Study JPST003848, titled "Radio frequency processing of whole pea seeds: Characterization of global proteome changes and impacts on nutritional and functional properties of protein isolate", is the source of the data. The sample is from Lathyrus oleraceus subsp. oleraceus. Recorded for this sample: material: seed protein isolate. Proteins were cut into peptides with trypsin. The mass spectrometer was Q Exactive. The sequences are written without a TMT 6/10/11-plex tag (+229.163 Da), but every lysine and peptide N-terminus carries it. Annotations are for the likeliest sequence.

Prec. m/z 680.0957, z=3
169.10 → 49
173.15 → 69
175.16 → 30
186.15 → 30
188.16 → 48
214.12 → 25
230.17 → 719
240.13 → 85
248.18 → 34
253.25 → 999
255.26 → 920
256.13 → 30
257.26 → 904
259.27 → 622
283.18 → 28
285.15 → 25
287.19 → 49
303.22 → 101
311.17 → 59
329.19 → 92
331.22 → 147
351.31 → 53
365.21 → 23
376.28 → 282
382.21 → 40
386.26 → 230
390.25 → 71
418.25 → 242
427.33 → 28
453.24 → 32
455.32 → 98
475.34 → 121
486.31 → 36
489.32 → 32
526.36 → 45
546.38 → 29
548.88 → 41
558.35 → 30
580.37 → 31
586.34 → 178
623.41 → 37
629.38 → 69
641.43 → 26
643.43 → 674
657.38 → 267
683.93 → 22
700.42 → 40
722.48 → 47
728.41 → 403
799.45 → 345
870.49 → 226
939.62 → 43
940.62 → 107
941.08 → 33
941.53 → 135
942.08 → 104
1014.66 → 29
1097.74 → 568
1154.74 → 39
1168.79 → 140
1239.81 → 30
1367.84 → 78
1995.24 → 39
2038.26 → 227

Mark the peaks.
y1 376.28, y2 475.34, y3 546.38, y4 643.43, y6 1097.74, y7 1168.79, y8 1239.81, b1 331.22, b2 418.25, b4 586.34, b5 657.38, b6 728.41, b7 799.45, b8 870.49, b9 941.53, a1 303.22, a2 390.25, a4 558.35, a5 629.38, a6 700.42, precursor 2038.26, int. AAA 214.12, int. PAA 240.13, int. SPA 256.13, int. AAAA 285.15, int. PAAA 311.17, int. PAAAA 382.21, int. PAAAAA 453.24, int. APK 526.36, int. APKP 623.41, int. PKPAV 722.48, tag ion 230.17

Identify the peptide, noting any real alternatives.
TSPAAAAAAPKPAVK
Reliability: 0.99

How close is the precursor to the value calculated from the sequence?
A theoretical m/z of 680.0924 puts the error at +4.8 ppm.